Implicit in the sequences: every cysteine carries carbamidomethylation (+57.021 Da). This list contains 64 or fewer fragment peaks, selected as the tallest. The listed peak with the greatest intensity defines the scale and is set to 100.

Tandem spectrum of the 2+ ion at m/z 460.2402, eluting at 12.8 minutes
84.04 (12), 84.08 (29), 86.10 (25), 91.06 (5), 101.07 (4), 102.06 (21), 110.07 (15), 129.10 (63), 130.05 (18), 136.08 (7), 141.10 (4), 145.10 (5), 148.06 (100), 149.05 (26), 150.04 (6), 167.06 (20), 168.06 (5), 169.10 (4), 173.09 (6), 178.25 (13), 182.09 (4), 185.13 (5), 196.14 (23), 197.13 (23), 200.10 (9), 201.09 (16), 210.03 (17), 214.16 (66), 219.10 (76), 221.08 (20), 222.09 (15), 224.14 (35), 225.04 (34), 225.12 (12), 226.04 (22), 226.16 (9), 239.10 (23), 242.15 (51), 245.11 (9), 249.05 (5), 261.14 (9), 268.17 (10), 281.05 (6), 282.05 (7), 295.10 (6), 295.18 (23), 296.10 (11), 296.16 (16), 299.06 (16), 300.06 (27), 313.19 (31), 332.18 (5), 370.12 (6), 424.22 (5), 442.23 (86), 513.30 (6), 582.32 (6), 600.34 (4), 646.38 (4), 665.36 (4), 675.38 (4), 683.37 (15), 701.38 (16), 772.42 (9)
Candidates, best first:
1. KPSSLSTAE 0.99
Modifications: none
Formula: C38H66N10O16
Calculated mass: 918.4658 Da
Error: +0.0 ppm
Cleavages seen: 6 of 8
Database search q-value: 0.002
Source protein: Mitotic interactor and substrate of PLK1 (MISP, Q8IVT2)
Protein's organism: Homo sapiens
Specificity: one end was not made by the enzyme
Peak labels: {"148.06": "y1", "219.10": "y2", "226.16": "b2", "313.19": "b3", "513.30": "b5", "600.34": "b6", "701.38": "b7", "772.42": "b8", "130.05": "y1-H2O", "201.09": "y2-H2O", "295.18": "b3-H2O", "296.16": "b3-NH3", "582.32": "b6-H2O", "683.37": "b7-H2O", "84.04": "imm E-H2O", "84.08": "imm K-NH3", "86.10": "imm L/I", "102.06": "imm E"}

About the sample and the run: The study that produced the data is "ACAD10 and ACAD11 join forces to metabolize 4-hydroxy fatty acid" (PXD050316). Sample species: Homo sapiens. Sample conditions: material: cell lysate affinity pull-down; extract: anti-HA pull-down. Protein digestion was performed with Glu-C. The peptide ions were fragmented by HCD; the mass spectrometer was Orbitrap Fusion Lumos.